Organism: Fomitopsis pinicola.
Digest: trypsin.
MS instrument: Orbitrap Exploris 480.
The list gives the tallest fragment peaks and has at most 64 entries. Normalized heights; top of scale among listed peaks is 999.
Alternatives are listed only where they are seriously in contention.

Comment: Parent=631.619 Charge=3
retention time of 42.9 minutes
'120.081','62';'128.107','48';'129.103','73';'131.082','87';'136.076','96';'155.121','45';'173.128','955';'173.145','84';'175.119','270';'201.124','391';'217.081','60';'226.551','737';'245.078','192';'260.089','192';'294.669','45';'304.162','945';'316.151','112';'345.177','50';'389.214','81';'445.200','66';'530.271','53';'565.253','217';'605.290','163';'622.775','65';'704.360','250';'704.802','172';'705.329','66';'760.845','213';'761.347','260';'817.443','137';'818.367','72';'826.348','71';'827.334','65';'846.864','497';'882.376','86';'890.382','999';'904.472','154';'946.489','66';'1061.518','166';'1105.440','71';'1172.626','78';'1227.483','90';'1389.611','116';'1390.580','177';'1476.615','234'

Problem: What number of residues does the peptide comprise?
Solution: 15 residues long.

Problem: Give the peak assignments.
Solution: 890.382 [y(14)++]; 173.128 [a(2)]; 304.162 [y(2)]; 846.864 [y(13)++]; 201.124 [b(2)]; 175.119 [y(1)]; 761.347 [y(11)++ 13C]; 565.253 [y(8)++]; 760.845 [y(11)++]; 245.078 [internal-DE]; 260.089 [internal-SGD]; 1390.580 [y(10)-NH3]; 136.076 [imm. Y]; 818.367 [y(12)++]; 622.775 [y(9)++]; 217.081 [internal-DE-CO]

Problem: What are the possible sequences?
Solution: ISGDIYDNYNRYDER
Confidence: high, 99%
Could also be: n/a

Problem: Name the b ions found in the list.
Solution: b2.

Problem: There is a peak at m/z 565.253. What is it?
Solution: That peak, m/z 565.253, is y(8)++: the last 8 residues (NYNRYDER), charge 2+.

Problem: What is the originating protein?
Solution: Alpha-galactosidase (FOMPIDRAFT_97082, S8FSG9, Fomitopsis schrenkii), residues 206 to 220.

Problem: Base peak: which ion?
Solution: At m/z 890.382: y(14)++, corresponding to the last 14 residues (SGDIYDNYNRYDER), charge 2+.